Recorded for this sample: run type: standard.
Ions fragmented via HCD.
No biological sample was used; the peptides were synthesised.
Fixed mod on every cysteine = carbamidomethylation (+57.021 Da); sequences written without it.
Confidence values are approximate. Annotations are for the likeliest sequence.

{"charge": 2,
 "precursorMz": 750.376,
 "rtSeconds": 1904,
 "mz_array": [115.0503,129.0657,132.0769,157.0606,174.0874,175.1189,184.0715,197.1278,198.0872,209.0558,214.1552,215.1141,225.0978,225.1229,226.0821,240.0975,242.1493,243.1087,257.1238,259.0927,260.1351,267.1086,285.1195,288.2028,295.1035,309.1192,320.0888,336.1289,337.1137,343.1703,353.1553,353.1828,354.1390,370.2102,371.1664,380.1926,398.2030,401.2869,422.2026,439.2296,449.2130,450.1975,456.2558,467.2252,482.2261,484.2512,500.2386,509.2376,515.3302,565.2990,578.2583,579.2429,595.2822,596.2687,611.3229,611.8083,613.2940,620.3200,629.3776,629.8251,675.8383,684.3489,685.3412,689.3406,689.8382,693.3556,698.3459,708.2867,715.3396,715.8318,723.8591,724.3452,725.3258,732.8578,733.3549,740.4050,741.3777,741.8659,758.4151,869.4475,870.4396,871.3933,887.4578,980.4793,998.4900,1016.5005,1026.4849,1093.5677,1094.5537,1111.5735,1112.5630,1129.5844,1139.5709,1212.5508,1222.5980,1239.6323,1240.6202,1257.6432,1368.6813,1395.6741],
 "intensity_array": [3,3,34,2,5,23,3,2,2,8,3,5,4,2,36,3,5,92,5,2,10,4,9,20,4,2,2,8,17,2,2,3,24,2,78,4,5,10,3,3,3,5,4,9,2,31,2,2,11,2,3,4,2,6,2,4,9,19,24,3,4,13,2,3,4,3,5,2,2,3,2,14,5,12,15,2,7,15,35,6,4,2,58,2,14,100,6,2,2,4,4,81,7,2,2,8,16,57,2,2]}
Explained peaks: y1 (175.12); internal QL-28 (214.16); a2 (215.11); b2-18 (225.10); b2-17 (226.08); internal QL (242.15); b2 (243.11); internal QQ (257.12); internal EE (259.09); y2 (288.20); a3 (343.17); b3-18 (353.16); b3-17 (354.14); internal QQL (370.21); b3 (371.17); y3 (401.29); a4 (456.26); b4-17 (467.23); b4 (484.25); y8-17^2 (500.24); y4 (515.33); y9^2 (565.30); b5-18 (595.28); b5-17 (596.27); b5 (613.29); y10-18^2 (620.32); y5 (629.38); y11-18^2 (684.35); y11^2 (693.36); y6-18 (740.41); parent-18^2 (741.38); parent-17^2 (741.87); y6 (758.42); y7-18 (869.45); y7-17 (870.44); y7 (887.46); y8-18 (998.49); y8 (1016.50); y9-18 (1111.57); y9-17 (1112.56); y9 (1129.58); b10 (1212.55); y10-18 (1239.63); y10-17 (1240.62); y10 (1257.64); y11-17 (1368.68)
Candidates:
* NQQLEEENNLLR (confidence 99%)
Elemental formula: C61H102N20O24
Theoretical neutral mass: 1498.7376 Da
Intensity explained: 76%
Bonds covered: 11 of 11
Precursor neutral mass: 1498.737 Da
Residues the ladder does not order: none